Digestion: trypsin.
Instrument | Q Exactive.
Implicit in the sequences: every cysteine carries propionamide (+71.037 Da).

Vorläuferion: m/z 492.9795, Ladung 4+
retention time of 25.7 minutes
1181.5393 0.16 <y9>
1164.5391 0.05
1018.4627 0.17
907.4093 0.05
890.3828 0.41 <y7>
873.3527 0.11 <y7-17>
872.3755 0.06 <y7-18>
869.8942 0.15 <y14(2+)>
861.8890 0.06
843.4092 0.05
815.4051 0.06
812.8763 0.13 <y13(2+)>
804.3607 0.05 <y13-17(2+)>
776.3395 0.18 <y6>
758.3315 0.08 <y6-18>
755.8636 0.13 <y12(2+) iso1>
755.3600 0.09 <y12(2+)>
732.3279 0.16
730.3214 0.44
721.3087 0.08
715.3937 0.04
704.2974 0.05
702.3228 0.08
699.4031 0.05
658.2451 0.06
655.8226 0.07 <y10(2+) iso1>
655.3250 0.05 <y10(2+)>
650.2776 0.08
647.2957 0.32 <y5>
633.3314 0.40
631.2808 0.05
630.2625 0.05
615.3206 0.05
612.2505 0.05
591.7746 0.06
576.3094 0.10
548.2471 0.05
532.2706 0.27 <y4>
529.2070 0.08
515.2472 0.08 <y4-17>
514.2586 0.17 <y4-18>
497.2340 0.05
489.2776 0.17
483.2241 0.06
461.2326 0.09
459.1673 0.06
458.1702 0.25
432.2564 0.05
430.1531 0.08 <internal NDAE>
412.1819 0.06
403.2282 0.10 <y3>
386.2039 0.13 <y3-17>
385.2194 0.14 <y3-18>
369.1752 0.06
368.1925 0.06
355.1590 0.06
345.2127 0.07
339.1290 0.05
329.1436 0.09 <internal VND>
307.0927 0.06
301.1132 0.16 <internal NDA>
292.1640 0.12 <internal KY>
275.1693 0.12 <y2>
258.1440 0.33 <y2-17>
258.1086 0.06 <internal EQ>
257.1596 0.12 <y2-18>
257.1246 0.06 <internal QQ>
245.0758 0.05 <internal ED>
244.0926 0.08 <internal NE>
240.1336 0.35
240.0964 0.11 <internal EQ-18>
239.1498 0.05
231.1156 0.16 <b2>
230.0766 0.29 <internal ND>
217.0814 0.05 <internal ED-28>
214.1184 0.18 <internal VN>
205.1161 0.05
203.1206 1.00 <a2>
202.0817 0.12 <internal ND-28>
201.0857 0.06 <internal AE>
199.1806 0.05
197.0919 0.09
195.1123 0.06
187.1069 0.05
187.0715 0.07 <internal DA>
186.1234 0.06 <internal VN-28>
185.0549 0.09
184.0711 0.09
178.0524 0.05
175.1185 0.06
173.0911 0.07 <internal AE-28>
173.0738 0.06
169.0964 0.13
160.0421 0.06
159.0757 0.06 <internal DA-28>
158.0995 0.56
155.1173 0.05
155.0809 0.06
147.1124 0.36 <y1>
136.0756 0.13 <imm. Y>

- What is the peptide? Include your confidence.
  MVNDAEKYKNEDEQQK (prob. 99%)

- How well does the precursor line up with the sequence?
  The m/z should be 492.9796 in theory, so the error is -0.3 ppm.

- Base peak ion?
  m/z 203.1206 is a2: the first 2 residues (MV), charge 1+, minus CO.

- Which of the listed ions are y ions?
  y1, y2, y3, y4, y5, y6, y7, y9, y10, y12, y13 and y14.

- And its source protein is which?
  Heat shock 70 kDa protein cognate 4 (A0A8R2A6W2), residues 519 to 534 (other genes whose proteins hold it: 1).